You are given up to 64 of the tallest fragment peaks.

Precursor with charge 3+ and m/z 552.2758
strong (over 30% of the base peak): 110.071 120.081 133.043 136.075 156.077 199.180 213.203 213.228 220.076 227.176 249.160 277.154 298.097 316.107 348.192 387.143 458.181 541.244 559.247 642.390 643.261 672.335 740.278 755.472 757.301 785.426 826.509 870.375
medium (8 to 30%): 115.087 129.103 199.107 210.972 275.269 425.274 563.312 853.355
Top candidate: C(cam)SPTLLLLNGQAAC(cam)H - firm, 99%
Modifications: carbamidomethylation on C1 and carbamidomethylation on C14; Elemental formula: C69H115N21O22S2; Calculated mass: 1653.7967 Da; Error: +5.4 ppm; Bond coverage: 9 of 14; Protein's organism: Homo sapiens; Measured neutral mass: 1653.806 Da
Annotation: 110.071 imm. H | 133.043 a1 | 156.077 y1 | 199.107 PT internal | 199.180 LL-CO internal | 220.076 a2 | 227.176 LL internal | 298.097 y2-H2O | 316.107 y2 | 387.143 y3 | 425.274 PTLL internal | 458.181 y4 | 541.244 b5-H2O | 559.247 b5 | 643.261 y6 | 672.335 b6 | 740.278 y7-NH3 | 757.301 y7 | 785.426 b7 | 853.355 y8-NH3 | 870.375 y8

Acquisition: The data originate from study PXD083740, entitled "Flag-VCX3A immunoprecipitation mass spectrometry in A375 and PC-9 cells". The origin of the sample is Homo sapiens. Proteolytic enzyme: trypsin. Mass spectrometer: Q Exactive HF. Fragmentation method: HCD.